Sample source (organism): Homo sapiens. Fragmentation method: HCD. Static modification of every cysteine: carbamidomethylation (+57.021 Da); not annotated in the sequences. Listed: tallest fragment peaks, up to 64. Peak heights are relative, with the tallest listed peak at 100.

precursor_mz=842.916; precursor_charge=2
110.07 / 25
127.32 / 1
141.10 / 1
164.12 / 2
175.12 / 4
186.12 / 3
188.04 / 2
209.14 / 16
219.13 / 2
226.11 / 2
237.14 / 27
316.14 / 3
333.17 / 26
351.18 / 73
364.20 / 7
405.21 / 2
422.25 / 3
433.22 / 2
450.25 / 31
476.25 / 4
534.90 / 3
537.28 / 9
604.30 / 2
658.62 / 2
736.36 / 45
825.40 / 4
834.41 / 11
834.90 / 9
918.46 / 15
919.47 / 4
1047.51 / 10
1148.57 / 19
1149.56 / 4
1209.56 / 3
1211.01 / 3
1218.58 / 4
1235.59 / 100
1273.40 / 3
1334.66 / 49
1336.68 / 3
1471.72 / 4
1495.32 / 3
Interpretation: NVHVSTESNLQATER
Chance of being right: 99%
Mods: none
Calculated monoisotopic mass: 1683.8176 Da
Intensity explained: 88%
Protein match: Plasmalemma vesicle-associated protein (PLVAP, Q9BX97)
Position in protein: 51-65
Organism: Homo sapiens
Precursor neutral mass: 1683.817 Da
Residues the ladder does not order: N1-V2, S8-L10, T13-E14
Peak annotations: immonium H 110.07, y1 175.12, a2 186.12, internal VH-CO 209.14, internal VH 237.14, b3-H2O 333.17, b3 351.18, y3 405.21, a4 422.25, b4-NH3 433.22, b4 450.25, y4 476.25, b5 537.28, y5 604.30, y13^2 736.36, prec-NH3^2 834.41, y8 918.46, y9 1047.51, y10 1148.57, y11-NH3 1218.58, y11 1235.59, y12 1334.66, y13 1471.72